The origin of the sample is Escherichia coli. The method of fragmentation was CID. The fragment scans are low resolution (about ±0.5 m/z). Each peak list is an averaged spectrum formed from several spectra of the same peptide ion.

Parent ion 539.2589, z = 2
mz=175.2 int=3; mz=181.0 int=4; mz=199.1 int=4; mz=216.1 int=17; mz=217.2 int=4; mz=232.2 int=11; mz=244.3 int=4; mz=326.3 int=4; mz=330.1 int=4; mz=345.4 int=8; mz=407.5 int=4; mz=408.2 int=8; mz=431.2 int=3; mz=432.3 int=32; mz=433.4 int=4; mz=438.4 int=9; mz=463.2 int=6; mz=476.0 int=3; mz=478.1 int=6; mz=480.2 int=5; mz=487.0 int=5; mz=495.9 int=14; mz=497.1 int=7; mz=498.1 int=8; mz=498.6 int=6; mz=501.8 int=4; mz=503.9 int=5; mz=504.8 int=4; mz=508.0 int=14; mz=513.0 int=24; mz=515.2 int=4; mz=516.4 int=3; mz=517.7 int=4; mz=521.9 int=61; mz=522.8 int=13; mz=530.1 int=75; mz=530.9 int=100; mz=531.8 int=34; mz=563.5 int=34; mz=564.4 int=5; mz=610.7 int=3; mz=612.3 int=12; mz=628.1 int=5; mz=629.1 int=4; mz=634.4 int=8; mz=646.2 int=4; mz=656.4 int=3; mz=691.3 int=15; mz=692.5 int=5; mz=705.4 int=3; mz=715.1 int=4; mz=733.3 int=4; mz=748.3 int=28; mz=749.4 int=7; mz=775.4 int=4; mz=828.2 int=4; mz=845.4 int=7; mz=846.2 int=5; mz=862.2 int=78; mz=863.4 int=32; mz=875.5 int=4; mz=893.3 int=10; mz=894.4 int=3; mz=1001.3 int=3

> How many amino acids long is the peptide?
Residues: 11.

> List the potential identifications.
SQNGGAMSLGR, very strong

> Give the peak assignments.
y1+ (175.2), b2-NH3+ (199.1), b2+ (216.1), y2+ (232.2), b3+ (330.1), y3+ (345.4), y4+ (432.3), y4+ iso1 (433.4), y10++ (495.9), b6+ (515.2), precursor-H2O++ (530.1), y5+ (563.5), y5+ iso1 (564.4), y6+ (634.4), b7+ (646.2), y7+ (691.3), b8+ (733.3), y8+ (748.3), y8+ iso1 (749.4), y9-NH3+ (845.4), y9+ (862.2)